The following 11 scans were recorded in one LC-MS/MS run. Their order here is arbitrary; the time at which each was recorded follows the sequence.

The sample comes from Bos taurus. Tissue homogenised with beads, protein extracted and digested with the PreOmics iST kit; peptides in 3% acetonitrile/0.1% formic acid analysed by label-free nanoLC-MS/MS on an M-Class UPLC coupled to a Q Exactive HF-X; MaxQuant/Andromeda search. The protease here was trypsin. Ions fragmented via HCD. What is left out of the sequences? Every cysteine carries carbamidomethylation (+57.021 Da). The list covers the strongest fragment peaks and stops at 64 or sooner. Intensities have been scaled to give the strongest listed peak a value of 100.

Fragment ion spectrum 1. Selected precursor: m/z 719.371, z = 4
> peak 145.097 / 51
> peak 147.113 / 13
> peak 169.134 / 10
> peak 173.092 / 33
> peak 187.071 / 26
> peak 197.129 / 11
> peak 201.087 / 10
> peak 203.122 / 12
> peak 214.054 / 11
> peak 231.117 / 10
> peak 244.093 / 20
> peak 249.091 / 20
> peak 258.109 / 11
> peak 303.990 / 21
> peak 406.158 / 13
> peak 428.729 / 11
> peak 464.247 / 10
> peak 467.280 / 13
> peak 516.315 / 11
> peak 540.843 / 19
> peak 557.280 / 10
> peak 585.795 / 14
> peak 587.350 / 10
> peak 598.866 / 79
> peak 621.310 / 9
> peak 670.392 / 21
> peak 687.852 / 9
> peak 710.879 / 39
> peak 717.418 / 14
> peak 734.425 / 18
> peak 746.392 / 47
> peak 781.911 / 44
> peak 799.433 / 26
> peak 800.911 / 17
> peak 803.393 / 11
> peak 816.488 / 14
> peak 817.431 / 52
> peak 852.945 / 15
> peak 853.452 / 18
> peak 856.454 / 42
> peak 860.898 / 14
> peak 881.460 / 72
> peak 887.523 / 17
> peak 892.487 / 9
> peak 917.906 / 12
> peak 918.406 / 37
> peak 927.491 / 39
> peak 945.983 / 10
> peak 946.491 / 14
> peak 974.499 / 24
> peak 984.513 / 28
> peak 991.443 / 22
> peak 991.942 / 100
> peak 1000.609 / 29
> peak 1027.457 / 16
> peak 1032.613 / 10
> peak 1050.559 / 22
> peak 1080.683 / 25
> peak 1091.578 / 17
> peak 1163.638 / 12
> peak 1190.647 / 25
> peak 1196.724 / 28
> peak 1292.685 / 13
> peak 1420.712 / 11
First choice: RLSLEAEGAGEGAAAAGAELSALEEAFRK, probability 0.99
Peak labels:
m/z 147.113: y1
m/z 173.092: EA-CO internal
m/z 187.071: EG internal
m/z 201.087: EA internal
m/z 244.093: GEG internal
m/z 258.109: AEG internal
m/z 428.729: b8 2+
m/z 464.247: b9 2+
m/z 557.280: b11 2+
m/z 585.795: b12 2+
m/z 621.310: b13 2+
m/z 670.392: b6
m/z 710.879: y13 2+
m/z 746.392: y14 2+
m/z 781.911: y15 2+
m/z 799.433: b7
m/z 817.431: y16 2+
m/z 852.945: y17 2+
m/z 853.452: y17 2+ iso1
m/z 856.454: b8
m/z 881.460: y18 2+
m/z 892.487: y7
m/z 927.491: b9
m/z 945.983: y19 2+
m/z 946.491: y8-NH3
m/z 974.499: y20 2+
m/z 984.513: b10
m/z 1050.559: y9
m/z 1163.638: y10
m/z 1292.685: y11
Apparently also in the isolation window: TM(+15.99)VDELFAEIVR [z=2] - b2 249.091, y4 516.315, y5 587.350, y6 734.425, y9 1091.578, y10 1190.647
Eluted at 98.4 min

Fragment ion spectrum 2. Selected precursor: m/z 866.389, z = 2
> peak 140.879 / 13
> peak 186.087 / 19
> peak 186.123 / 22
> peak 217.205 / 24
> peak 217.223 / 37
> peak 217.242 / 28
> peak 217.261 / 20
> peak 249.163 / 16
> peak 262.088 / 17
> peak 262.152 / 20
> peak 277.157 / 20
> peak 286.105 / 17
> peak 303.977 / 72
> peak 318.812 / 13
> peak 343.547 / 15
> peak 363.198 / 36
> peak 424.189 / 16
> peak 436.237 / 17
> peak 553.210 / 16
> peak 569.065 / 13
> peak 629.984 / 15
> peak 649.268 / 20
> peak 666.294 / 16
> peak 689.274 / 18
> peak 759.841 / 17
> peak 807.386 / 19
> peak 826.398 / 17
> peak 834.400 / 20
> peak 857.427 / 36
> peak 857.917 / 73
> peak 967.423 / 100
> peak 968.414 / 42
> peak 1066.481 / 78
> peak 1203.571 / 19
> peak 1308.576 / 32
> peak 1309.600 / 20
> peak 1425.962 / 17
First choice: IYM(+15.99)NQVCDDTITSR, probability 0.99
Peak labels:
m/z 249.163: a2
m/z 262.152: y2
m/z 277.157: b2
m/z 363.198: y3
m/z 424.189: b3
m/z 553.210: YM(+15.99)NQ internal
m/z 649.268: b5-NH3
m/z 666.294: b5
m/z 807.386: y7
m/z 967.423: y8
m/z 1066.481: y9
m/z 1308.576: y11
Eluted at 39.4 min

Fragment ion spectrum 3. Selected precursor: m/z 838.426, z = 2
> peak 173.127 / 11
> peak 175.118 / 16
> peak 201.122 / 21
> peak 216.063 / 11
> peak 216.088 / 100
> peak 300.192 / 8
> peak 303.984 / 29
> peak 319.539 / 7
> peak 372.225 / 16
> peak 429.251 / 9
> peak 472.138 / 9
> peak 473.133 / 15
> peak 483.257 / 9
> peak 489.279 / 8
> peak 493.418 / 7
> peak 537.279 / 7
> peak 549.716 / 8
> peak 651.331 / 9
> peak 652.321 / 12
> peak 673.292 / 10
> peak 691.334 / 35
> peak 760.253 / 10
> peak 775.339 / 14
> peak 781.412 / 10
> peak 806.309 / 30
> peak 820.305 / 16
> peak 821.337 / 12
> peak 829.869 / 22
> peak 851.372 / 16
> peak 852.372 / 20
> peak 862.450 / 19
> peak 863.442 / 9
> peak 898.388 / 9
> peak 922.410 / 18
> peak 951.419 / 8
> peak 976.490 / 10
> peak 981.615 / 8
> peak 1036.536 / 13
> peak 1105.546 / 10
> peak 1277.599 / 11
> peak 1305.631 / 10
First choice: SLVAEAENPQHQPQK, probability 0.99
Peak labels:
m/z 173.127: a2
m/z 201.122: b2
m/z 300.192: b3
m/z 372.225: y3
m/z 483.257: y4-NH3
m/z 862.450: y7
m/z 976.490: y8
m/z 1105.546: y9
m/z 1305.631: y11
Eluted at 30.7 min

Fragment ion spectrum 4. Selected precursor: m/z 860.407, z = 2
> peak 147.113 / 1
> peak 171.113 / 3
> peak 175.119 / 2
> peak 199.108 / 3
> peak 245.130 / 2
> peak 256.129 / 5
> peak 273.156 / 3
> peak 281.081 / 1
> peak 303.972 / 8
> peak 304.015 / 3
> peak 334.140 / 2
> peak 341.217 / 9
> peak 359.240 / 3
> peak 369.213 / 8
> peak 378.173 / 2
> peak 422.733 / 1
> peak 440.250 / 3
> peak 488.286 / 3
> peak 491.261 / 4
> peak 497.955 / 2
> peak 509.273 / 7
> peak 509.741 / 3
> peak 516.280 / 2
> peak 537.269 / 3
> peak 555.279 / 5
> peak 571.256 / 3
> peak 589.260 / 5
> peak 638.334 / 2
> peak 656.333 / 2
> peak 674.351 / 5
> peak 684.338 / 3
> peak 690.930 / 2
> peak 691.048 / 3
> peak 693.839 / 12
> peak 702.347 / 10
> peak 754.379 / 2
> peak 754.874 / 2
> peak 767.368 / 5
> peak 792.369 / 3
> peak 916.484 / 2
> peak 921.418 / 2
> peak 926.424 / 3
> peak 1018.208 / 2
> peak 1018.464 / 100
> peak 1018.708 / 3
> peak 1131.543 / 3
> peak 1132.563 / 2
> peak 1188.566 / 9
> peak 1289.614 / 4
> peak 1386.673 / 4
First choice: ADFPTGIPECGTDALR, probability 0.99
Peak labels:
m/z 171.113: GI internal
m/z 175.119: y1
m/z 199.108: PT internal
m/z 245.130: FP internal
m/z 256.129: PTG internal
m/z 334.140: b3
m/z 359.240: y3
m/z 369.213: PTGI internal
m/z 509.741: y9 2+
m/z 571.256: b6-H2O
m/z 589.260: b6
m/z 674.351: a7
m/z 684.338: b7-H2O
m/z 693.839: y13 2+
m/z 702.347: b7
m/z 767.368: y14 2+
m/z 792.369: y7
m/z 921.418: y8
m/z 1018.464: y9
m/z 1131.543: y10
m/z 1188.566: y11
m/z 1289.614: y12
m/z 1386.673: y13
Eluted at 70.6 min

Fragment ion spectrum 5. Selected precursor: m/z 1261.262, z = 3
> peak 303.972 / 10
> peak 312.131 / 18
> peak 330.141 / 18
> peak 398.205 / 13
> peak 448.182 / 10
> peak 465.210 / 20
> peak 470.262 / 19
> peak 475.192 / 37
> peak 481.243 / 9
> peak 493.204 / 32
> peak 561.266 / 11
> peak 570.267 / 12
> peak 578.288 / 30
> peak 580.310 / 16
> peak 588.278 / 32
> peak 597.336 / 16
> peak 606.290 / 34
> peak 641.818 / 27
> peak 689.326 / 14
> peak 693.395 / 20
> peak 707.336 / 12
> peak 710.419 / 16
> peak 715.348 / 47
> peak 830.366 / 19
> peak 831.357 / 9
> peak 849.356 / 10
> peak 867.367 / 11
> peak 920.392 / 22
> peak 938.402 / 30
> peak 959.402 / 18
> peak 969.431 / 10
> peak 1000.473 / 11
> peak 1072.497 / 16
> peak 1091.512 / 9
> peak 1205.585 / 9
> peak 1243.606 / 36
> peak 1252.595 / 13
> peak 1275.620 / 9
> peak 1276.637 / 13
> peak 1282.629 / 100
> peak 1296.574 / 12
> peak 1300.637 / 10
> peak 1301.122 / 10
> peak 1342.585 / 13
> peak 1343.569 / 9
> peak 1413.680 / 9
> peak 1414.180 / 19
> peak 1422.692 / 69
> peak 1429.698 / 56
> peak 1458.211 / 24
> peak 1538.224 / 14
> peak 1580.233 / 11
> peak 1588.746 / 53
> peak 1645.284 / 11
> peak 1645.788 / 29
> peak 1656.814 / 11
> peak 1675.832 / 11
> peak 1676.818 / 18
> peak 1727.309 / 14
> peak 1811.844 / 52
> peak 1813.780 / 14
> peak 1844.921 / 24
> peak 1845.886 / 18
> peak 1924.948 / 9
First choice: GGSGAYITCAPFNPTTENVSTNIFPLLEDHTSENK, probability 0.99
Peak labels:
m/z 312.131: b5-H2O
m/z 330.141: b5
m/z 465.210: a6
m/z 475.192: b6-H2O
m/z 493.204: b6
m/z 588.278: b7-H2O
m/z 606.290: b7
m/z 641.818: y11 2+
m/z 689.326: b8-H2O
m/z 707.336: b8
m/z 830.366: y7
m/z 849.356: b9-H2O
m/z 867.367: b9
m/z 920.392: b10-H2O
m/z 938.402: b10
m/z 959.402: y8
m/z 1072.497: y9
m/z 1243.606: y22 2+
m/z 1282.629: y11
m/z 1296.574: b13
m/z 1300.637: y23 2+
m/z 1413.680: y25-H2O 2+
m/z 1414.180: y25-NH3 2+
m/z 1422.692: y25 2+
m/z 1429.698: y12
m/z 1458.211: y26 2+
m/z 1538.224: y27 2+
m/z 1580.233: y28-NH3 2+
m/z 1588.746: y28 2+
m/z 1645.284: y29 2+
m/z 1645.788: y29 2+ iso1
m/z 1656.814: y14
m/z 1844.921: y16
Eluted at 98.3 min

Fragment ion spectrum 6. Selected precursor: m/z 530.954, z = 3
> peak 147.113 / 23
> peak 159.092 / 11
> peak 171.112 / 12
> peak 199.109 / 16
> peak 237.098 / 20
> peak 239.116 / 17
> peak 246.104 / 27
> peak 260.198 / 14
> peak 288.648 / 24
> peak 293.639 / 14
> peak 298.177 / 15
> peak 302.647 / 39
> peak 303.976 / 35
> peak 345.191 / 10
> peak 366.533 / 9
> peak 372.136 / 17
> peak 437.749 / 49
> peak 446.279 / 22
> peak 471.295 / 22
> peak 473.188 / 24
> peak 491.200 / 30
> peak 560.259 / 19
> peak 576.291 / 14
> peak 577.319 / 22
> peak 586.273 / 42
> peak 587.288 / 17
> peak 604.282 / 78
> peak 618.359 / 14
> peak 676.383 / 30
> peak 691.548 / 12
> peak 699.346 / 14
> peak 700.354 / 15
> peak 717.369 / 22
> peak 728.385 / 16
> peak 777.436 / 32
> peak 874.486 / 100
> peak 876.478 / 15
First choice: HDHTLIPTVMWLK, probability 0.99
Peak labels:
m/z 147.113: y1
m/z 159.092: imm W
m/z 171.112: PT-CO internal
m/z 199.109: PT internal
m/z 237.098: b4-H2O 2+
m/z 239.116: HT internal
m/z 246.104: b4 2+
m/z 260.198: y2
m/z 293.639: b5-H2O 2+
m/z 298.177: PTV internal
m/z 302.647: b5 2+
m/z 437.749: y7 2+
m/z 446.279: y3
m/z 473.188: b4-H2O
m/z 491.200: b4
m/z 576.291: a5
m/z 577.319: y4
m/z 586.273: b5-H2O
m/z 604.282: b5
m/z 676.383: y5
m/z 717.369: b6
m/z 728.385: PTVMWL internal
m/z 777.436: y6
m/z 874.486: y7
Eluted at 93.1 min

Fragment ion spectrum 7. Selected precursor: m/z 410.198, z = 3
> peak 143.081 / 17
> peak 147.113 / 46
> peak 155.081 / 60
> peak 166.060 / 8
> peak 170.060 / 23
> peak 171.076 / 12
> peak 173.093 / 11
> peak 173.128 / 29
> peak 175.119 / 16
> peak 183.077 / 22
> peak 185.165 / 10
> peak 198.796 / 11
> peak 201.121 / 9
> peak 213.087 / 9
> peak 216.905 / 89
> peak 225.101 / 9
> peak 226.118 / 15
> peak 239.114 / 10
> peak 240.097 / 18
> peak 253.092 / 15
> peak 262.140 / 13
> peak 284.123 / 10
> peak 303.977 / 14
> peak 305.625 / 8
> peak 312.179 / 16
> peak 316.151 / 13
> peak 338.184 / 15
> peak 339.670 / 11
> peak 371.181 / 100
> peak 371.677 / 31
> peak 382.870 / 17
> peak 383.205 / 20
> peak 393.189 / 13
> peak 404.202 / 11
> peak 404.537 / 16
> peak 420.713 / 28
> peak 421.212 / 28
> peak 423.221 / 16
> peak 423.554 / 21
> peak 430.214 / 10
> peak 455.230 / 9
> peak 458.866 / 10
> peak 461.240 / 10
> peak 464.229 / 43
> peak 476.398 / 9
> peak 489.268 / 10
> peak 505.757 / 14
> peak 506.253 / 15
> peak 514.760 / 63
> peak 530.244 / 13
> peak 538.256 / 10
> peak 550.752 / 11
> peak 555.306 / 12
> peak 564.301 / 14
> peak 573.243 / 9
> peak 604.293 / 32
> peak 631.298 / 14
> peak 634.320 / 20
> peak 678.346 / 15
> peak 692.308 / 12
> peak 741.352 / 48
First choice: EATSVHDLNDK, probability 0.99
Peak labels:
m/z 147.113: y1
m/z 173.093: a2
m/z 183.077: b2-H2O
m/z 262.140: y2
m/z 284.123: b3-H2O
m/z 371.181: y6 2+
m/z 420.713: y7 2+
m/z 421.212: y7 2+ iso1
m/z 455.230: y8-H2O 2+
m/z 464.229: y8 2+
m/z 489.268: y4
m/z 514.760: y9 2+
m/z 604.293: y5
m/z 741.352: y6
Eluted at 19.3 min

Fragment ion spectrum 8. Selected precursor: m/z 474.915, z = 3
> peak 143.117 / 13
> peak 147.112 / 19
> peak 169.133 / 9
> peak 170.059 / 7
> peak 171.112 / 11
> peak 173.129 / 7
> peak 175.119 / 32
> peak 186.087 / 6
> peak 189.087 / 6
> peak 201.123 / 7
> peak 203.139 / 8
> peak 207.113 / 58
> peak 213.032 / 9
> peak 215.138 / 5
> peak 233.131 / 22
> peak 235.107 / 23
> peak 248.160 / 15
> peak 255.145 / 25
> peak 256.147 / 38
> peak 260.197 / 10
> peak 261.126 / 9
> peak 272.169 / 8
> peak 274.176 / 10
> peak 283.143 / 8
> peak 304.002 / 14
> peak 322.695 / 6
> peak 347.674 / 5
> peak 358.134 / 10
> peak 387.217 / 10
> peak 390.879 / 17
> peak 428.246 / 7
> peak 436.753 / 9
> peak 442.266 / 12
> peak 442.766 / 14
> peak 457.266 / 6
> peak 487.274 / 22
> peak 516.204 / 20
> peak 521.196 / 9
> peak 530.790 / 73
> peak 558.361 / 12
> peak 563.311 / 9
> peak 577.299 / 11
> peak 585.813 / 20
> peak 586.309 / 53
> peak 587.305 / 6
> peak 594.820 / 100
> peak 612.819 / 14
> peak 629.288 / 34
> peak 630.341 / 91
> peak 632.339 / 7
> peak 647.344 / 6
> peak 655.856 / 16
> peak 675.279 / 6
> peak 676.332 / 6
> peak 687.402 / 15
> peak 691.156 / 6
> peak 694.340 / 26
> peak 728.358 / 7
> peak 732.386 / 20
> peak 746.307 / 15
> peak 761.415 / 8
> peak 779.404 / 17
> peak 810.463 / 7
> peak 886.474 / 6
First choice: YAQSTVEEALRR, probability 0.99
Peak labels:
m/z 173.129: TV-CO internal
m/z 175.119: y1
m/z 189.087: ST internal
m/z 201.123: TV internal
m/z 207.113: a2
m/z 235.107: b2
m/z 322.695: y5 2+
m/z 387.217: y6 2+
m/z 436.753: y7 2+
m/z 487.274: y8 2+
m/z 530.790: y9 2+
m/z 585.813: y10-H2O 2+
m/z 586.309: y10-NH3 2+
m/z 594.820: y10 2+
m/z 630.341: y11 2+
Eluted at 42.6 min

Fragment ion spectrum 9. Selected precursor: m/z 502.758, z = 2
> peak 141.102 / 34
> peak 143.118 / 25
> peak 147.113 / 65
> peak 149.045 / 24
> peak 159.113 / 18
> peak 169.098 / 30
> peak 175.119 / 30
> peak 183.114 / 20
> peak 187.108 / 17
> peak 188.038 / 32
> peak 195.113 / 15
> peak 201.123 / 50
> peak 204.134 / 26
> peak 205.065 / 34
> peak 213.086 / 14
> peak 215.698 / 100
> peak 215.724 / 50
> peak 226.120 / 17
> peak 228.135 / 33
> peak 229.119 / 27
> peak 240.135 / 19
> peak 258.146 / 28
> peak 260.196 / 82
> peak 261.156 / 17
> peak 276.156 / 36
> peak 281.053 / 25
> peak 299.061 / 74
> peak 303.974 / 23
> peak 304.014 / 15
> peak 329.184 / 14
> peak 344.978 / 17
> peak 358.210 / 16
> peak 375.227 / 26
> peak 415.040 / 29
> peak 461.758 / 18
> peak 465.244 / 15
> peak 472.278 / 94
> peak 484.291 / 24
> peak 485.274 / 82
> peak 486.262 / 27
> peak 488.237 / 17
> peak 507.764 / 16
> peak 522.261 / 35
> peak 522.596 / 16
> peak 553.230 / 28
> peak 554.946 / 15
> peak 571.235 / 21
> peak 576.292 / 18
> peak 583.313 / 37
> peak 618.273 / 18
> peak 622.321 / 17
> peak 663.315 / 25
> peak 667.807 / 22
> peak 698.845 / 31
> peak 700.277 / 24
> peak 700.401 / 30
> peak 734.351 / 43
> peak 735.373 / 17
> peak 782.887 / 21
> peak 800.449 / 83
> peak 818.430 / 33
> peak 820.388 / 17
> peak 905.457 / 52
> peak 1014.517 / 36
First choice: GM(+15.99)TVQPDLK, probability 0.99
Peak labels:
m/z 147.113: y1
m/z 205.065: b2
m/z 260.196: y2
m/z 329.184: TVQ internal
m/z 375.227: y3
m/z 465.244: y8-H2O 2+
m/z 472.278: y4
m/z 583.313: y5-NH3
m/z 800.449: y7
Eluted at 28.0 min

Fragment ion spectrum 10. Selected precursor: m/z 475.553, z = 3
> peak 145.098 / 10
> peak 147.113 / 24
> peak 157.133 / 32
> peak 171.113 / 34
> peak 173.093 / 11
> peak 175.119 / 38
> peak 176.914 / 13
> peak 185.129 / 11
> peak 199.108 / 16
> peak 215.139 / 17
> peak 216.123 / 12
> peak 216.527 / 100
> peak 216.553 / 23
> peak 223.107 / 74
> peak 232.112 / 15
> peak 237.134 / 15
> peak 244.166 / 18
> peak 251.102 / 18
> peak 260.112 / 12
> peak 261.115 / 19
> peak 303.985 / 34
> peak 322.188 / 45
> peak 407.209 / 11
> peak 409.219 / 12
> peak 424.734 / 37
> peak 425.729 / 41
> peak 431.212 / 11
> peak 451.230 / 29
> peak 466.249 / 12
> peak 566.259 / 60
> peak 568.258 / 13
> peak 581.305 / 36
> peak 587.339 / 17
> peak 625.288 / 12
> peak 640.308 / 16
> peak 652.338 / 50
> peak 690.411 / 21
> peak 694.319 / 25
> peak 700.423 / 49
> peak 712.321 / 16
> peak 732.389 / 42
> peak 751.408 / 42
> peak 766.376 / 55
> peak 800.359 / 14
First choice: ATVHTDSFDEFR, probability 0.99
Peak labels:
m/z 145.098: a2
m/z 173.093: b2
m/z 175.119: y1
m/z 244.166: a3
m/z 322.188: y2
m/z 409.219: b4
m/z 451.230: y3
m/z 566.259: y4
m/z 625.288: b6
m/z 694.319: b7-H2O
m/z 712.321: b7
m/z 800.359: y6
Eluted at 47.7 min

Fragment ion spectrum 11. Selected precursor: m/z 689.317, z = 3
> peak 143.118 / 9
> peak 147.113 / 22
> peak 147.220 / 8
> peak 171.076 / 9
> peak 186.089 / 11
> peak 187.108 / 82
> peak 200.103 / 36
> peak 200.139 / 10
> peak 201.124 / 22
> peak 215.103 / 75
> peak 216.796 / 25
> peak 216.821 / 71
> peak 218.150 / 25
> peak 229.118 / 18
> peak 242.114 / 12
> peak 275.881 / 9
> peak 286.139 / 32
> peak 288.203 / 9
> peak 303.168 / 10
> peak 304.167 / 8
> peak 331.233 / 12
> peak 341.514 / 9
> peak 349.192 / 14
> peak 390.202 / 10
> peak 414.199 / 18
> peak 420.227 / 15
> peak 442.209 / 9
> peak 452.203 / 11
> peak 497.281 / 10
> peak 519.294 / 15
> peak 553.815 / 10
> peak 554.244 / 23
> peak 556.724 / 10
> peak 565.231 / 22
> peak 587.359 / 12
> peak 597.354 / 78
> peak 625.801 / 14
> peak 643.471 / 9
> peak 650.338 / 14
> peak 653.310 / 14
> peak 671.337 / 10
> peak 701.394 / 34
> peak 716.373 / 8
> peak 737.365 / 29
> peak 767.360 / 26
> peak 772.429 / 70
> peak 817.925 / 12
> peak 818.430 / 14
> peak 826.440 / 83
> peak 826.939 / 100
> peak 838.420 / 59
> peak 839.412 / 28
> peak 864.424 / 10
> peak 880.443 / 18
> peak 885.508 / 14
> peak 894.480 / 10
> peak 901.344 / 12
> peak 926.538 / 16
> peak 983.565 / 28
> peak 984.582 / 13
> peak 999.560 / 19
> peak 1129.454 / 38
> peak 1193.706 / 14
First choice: VENQHDYQDVTSMVAMAK, probability 0.99
Peak labels:
m/z 147.113: y1
m/z 200.139: y2-H2O
m/z 201.124: a2
m/z 218.150: y2
m/z 229.118: b2
m/z 349.192: y3
m/z 420.227: y4
m/z 519.294: y5
m/z 556.724: b9-NH3 2+
m/z 565.231: b9 2+
m/z 650.338: y6
m/z 737.365: y7
m/z 838.420: y8
m/z 1129.454: b9
Apparently also in the isolation window: DVAQPPETEVNLANNAALAK [z=3] - b2 215.103, b3 286.139, y3 331.233, b4 414.199, y7 701.394, y8 772.429, y10 999.560
Eluted at 63.8 min